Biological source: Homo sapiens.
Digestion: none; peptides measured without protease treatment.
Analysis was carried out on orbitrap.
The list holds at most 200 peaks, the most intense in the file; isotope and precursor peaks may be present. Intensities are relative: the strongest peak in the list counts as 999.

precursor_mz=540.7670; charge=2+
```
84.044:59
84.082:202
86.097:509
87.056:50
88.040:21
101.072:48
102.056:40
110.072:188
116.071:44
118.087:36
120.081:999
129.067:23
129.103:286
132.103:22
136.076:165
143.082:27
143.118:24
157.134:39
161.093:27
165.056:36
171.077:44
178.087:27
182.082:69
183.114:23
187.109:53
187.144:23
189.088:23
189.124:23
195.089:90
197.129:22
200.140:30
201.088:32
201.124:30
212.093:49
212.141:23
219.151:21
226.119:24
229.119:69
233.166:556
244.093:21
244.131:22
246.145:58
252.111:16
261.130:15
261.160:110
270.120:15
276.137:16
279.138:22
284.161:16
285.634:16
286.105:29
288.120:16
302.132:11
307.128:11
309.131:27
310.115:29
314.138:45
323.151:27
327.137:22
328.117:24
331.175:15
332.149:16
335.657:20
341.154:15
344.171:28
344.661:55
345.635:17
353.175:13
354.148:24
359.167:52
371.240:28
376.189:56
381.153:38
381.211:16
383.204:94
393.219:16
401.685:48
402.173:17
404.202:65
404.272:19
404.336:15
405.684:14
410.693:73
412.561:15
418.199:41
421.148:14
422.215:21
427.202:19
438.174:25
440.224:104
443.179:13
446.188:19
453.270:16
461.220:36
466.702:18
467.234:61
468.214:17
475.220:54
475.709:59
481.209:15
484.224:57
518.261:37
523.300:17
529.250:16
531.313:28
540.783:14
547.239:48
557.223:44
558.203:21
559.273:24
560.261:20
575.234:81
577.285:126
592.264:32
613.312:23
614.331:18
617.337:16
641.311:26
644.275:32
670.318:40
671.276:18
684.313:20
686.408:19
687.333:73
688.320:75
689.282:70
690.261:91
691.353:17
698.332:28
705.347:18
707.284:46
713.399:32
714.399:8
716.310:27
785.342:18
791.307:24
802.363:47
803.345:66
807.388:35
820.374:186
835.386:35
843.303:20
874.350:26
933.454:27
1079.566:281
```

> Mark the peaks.
- 132.103: y1
- 246.145: y2
- 383.204: y3
- 440.224: y4
- 577.285: y5
- 705.347: y6
- 353.175: y6++
- 820.374: y7
- 410.693: y7++
- 933.454: y8
- 467.234: y8++
- 261.160: b2
- 376.189: b3
- 641.311: b5
- 698.332: b6
- 835.386: b7
- 418.199: b7++
- 475.220: b8++
- 229.119: y2-NH3
- 422.215: y4-H2O
- 560.261: y5-NH3
- 688.320: y6-NH3
- 344.661: y6-NH3++
- 802.363: y7-H2O
- 803.345: y7-NH3
- 401.685: y7-H2O++
- 402.173: y7-NH3++
- 341.154: b6-NH3++
- 466.702: b8-NH3++
- 233.166: a2
- 613.312: a5
- 807.388: a7
- 195.089: int(HG)
- 244.093: int(DQ)
- 252.111: int(HN)
- 309.131: int(GHN)
- 332.149: int(HGH)
- 381.153: int(DQH)
- 438.174: int(DQHG)
- 84.044: imm Q-NH3
- 86.097: imm L/I
- 87.056: imm N
- 88.040: imm D
- 101.072: imm Q
- 110.072: imm H
- 120.081: imm F

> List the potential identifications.
FLDQHGHNL (confidence 99%)

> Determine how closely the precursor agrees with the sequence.
With a calculated m/z of 540.7647, the error comes to +4.3 ppm.

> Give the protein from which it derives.
Microtubule-actin cross-linking factor 1, isoforms 1/2/3/4/5 (MACF1, Q9UPN3), residues 3836 to 3844.

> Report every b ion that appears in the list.
b2, b3, b5, b6, b7 and b8.